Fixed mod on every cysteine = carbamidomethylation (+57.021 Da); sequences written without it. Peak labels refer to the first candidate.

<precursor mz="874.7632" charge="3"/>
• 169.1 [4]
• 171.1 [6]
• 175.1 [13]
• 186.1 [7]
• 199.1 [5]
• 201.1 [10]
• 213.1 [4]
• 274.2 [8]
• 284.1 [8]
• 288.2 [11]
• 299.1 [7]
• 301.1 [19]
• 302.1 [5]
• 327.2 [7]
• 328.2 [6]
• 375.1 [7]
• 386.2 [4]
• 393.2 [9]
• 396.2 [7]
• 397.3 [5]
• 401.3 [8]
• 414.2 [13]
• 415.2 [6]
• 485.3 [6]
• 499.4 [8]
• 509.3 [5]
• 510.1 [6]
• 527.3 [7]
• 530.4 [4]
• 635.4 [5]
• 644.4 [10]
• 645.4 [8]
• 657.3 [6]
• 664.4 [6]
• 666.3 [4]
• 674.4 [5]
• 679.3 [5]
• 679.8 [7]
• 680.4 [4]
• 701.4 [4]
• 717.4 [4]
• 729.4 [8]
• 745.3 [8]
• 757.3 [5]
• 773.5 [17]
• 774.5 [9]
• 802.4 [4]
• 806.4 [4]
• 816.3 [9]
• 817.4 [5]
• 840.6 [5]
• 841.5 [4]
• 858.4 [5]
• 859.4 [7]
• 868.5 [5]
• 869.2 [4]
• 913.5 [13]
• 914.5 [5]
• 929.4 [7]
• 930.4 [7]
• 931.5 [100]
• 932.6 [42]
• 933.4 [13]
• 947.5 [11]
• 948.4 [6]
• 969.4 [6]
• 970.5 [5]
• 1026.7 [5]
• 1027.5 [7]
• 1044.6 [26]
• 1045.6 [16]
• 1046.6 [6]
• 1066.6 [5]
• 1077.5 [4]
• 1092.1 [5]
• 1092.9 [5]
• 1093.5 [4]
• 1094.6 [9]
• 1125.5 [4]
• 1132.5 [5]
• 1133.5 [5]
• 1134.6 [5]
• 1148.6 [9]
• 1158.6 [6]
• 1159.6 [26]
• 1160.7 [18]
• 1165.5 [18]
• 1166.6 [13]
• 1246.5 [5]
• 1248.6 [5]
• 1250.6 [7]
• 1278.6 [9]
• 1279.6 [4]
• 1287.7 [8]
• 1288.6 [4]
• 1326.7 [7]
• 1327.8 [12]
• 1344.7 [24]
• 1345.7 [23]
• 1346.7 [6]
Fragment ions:
ion	m/z
y1 +R	175.1
y2 +I	288.2
y3 +I	401.3
y3++	201.1
y4 +E	530.4
y5 +N	644.4
y6 +E	773.5
y8 +GT	931.5
y9 +L	1044.6
y10 +D	1159.6
y11 +Q	1287.7
y12 +G	1344.7
b3 +ESG	274.2
b9	947.5
b10 +F	1094.6
b11 +A	1165.5
b12 +I	1278.6
y8-H2O	913.5
y9-NH3	1027.5
b2-H2O	199.1
b8-H2O	816.3
b9-NH3	930.4
b10-NH3	1077.5
a4	393.2
y13++ or b7-H2O	729.4
y6 isotope	774.5
b8-H2O isotope	817.4
y8 isotope	932.6
b9 isotope	948.4
y9 isotope	1045.6
y10 isotope	1160.7
b11 isotope	1166.6
b12 isotope	1279.6
y11 isotope	1288.6
y12 isotope	1345.7
Leading candidate: ESGFPDNSIFAIGQDLGTENEIIR
Certainty: 99%
PTMs: none
Molecular formula: C114H176N30O41
Calculated monoisotopic mass: 2621.2609 Da
Mass error: +2.6 ppm
Intensity explained: 56%
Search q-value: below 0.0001
Species: Nitrosopumilus maritimus
Observed mass: 2621.268 Da

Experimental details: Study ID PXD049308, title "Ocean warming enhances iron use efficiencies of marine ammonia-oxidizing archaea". Sample: Nitrosopumilus maritimus SCM1. Sample details: strain: SCM1; material: whole cells; medium: trace metal clean medium with 1 mM ammonia. The digestion used trypsin. MS/MS acquired on Orbitrap Fusion. Fragments were measured at unit resolution, so match them within 0.5 m/z.